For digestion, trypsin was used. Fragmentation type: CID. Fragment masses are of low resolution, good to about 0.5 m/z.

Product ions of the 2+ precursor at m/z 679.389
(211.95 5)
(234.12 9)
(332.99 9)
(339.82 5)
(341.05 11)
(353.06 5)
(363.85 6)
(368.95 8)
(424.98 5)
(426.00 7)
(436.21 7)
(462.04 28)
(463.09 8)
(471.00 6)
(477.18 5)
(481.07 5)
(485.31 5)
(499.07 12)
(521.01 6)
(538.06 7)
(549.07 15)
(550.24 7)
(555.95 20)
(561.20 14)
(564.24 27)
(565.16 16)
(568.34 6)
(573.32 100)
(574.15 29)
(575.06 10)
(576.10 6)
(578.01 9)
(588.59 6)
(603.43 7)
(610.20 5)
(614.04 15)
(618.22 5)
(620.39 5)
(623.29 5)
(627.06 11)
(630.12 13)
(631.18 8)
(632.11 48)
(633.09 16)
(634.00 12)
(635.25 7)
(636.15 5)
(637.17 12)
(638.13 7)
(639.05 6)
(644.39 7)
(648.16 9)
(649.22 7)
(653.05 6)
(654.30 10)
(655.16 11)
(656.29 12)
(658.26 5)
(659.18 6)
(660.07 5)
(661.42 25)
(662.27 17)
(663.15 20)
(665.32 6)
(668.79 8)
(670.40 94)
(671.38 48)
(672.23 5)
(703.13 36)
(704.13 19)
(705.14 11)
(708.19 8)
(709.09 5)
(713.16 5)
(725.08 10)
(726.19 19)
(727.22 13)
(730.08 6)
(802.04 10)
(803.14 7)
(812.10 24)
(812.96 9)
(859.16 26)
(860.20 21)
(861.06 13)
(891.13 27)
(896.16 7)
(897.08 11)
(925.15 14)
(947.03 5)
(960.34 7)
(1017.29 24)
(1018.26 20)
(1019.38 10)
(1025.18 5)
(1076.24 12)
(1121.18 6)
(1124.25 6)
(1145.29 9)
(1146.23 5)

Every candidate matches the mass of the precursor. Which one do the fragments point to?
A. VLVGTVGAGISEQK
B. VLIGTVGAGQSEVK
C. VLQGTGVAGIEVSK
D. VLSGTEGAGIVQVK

C
Matched b and y ions stand at 5 for A, 5 for B, 22 for C and 4 for D.

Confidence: near certain
Marked peaks: 573.32 is y12++; 670.40 is prec-H2O++; 632.11 is y6; 703.13 is y7; 462.04 is y4; 859.16 is y9; 1017.29 is y11; 555.95 is b6; 726.19 is b8; 704.13 is y7 iso1; 633.09 is y6 iso1; 499.07 is b5; 637.17 is b7-H2O; 341.05 is b3; 655.16 is b7; 575.06 is y5; 1145.29 is y12; 332.99 is y3; 463.09 is y4 iso1; 708.19 is b8-H2O; 960.34 is y10; 538.06 is b6-H2O; 471.00 is a5; 1146.23 is y12 iso1; 481.07 is b5-H2O